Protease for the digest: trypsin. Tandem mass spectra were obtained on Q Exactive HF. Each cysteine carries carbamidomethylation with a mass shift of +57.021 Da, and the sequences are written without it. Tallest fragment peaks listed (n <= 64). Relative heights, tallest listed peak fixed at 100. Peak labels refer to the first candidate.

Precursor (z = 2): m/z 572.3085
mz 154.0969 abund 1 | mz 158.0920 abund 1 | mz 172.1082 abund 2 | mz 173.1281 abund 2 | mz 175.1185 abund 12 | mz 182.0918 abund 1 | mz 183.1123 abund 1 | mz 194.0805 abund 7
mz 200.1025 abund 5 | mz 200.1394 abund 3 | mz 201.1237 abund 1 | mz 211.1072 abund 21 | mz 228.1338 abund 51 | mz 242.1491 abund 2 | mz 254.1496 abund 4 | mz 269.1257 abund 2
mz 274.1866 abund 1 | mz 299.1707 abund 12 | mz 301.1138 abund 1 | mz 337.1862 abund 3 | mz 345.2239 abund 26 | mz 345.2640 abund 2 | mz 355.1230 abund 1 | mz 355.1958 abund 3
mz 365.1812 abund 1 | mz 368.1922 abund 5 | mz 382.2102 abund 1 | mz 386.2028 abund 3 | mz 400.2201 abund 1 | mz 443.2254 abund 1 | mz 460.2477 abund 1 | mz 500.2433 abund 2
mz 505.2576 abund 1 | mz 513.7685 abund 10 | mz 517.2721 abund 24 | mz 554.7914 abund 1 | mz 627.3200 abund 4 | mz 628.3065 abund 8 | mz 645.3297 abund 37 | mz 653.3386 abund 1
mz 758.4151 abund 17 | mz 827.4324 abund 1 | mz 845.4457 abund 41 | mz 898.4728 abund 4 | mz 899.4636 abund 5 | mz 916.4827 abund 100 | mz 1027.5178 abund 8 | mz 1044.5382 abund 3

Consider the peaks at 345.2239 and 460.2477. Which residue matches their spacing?
The separation is 115.0238, consistent with aspartate (D) at residue mass 115.0269.

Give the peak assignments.
916.48 = y9, 228.13 = b2, 845.45 = y8, 645.33 = y6, 345.22 = y3, 517.27 = y5, 211.11 = b2-NH3, 758.42 = y7, 175.12 = y1, 299.17 = b3, 513.77 = y10-H2O^2+, 1027.52 = y10-NH3, 628.31 = y6-NH3, 368.19 = b4-H2O, 200.10 = internal QA, 899.46 = y9-NH3, 627.32 = y6-H2O, 898.47 = y9-H2O, 200.14 = a2, 386.20 = b4, 1044.54 = y10, 173.13 = internal SI-CO, 172.11 = internal QA-CO, 500.24 = y5-NH3, 242.15 = internal IQ, 183.11 = internal SI-H2O, 274.19 = y2, 400.22 = internal QASI, 201.12 = internal SI, 827.43 = y8-H2O, 443.23 = y4-NH3, 460.25 = y4, 301.11 = internal QGD, 158.09 = y1-NH3

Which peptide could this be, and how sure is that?
VQASIQGDAVR
Match confidence: very strong

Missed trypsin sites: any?
Missed sites: 0.